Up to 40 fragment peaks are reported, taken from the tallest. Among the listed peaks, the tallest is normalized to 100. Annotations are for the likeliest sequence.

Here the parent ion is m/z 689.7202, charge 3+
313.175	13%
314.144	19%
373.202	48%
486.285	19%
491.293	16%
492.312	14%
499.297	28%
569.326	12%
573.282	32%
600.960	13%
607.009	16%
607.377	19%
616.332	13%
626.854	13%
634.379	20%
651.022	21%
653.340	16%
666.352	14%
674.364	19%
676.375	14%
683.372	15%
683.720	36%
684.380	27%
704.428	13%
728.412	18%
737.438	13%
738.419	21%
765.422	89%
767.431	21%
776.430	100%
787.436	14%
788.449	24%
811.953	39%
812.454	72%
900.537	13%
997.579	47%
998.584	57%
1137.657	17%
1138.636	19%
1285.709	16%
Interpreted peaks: y15^2 at 776.430, b8-H2O at 765.422, y16^2+i at 812.454, y9+i at 998.584, y3 at 373.202, y9 at 997.579, y16^2 at 811.953, p-H2O^3 at 683.720, y9^2 at 499.297, y15-H2O^2 at 767.431, y6 at 674.364, b3-H2O at 314.144, y4 at 486.285, y11 at 1137.657, y7 at 787.436, y8 at 900.537, y11^2 at 569.326
Candidate: VMTIAPGLFGT(-18.01)PLLTSLPEK
Match probability: 35%
Measured neutral mass: 2066.139 Da

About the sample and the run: Conditions of this sample: organism: Macaca fascicularis; material: sperm. Proteins were cut into peptides with trypsin. For these measurements the instrument was timsTOF Pro.